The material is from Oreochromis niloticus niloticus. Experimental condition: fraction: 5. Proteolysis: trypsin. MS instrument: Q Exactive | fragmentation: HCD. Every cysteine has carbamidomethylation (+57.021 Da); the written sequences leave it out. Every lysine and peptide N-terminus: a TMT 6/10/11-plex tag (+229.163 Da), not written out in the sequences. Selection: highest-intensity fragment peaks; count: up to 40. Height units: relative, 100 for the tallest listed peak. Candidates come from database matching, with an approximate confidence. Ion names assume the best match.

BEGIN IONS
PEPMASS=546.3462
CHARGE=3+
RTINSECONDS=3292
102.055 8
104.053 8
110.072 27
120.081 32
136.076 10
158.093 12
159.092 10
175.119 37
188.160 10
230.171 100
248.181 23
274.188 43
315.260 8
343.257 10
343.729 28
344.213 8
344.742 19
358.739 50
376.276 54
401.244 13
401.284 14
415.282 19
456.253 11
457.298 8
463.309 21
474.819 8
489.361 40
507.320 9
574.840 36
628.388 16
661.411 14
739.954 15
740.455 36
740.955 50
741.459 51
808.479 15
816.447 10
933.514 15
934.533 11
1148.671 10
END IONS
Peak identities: immonium E (102.06), immonium F (120.08), cleaved tag (230.17), b2^2+ (358.74), y1 (376.28), b3^2+ (415.28), y2 (489.36), b6^2+ (574.84), y4 (661.41), y5 (808.48), b6 (1148.67)
Proposed peptide: KEIFGDLK, 0.99
Mods: only the fixed ones
Theoretical neutral mass: 1636.0168 Da
Share of listed intensity explained: 41%
Taxon: Oreochromis niloticus
Stretches of unproven order: K1-E2, G5-D6